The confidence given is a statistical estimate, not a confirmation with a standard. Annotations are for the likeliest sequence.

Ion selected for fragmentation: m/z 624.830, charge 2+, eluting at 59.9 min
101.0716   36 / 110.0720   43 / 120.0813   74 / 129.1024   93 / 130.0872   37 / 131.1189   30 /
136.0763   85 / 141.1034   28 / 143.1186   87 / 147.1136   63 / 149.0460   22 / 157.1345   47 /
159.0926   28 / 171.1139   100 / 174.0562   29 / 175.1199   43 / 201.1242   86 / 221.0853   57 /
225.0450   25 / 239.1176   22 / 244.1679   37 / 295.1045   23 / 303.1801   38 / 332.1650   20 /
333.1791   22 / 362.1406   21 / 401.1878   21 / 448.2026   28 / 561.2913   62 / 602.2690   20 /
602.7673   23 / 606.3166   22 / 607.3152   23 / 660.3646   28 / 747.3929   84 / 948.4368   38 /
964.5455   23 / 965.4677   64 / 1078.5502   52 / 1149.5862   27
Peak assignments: 147.1136 (y(1) +K), 333.1791 (y(3) +AD), 448.2026 (y(4) +D), 561.2913 (y(5) +L), 660.3646 (y(6) +V), 747.3929 (y(7) +S), 965.4677 (y(8) +W(diox)), 1078.5502 (y(9) +L), 1149.5862 (y(10) +A), 171.1139 (b(2) +VA), 129.1024 (y(1)-18), 130.0872 (y(1)-17), 948.4368 (y(8)-17), 143.1186 (a(2)), 332.1650 (internal-LW(diox)), 159.0926 (immonium W)
Sequences that fit: {"VALW(diox)SVLDADK": 0.90}
Modified residues: dioxidation on W4
Calculated mass: 1247.6398 Da
Explained intensity: 49%
Cleavages seen: 9 of 10
Source protein: D-lactate dehydrogenase [cytochrome] 1, mitochondrial (DLD1, P32891)
Location: 438-448
Organism: Saccharomyces cerevisiae
Order not shown by the fragments: A9-D10

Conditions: The sample was prepared from Saccharomyces cerevisiae. Experimental condition: material: mitochondria; genotype: fmp40 deletion; method: Orbitrap Exploris 480, DDA positive mode. Proteolytic enzyme: trypsin. Fragmentation = HCD.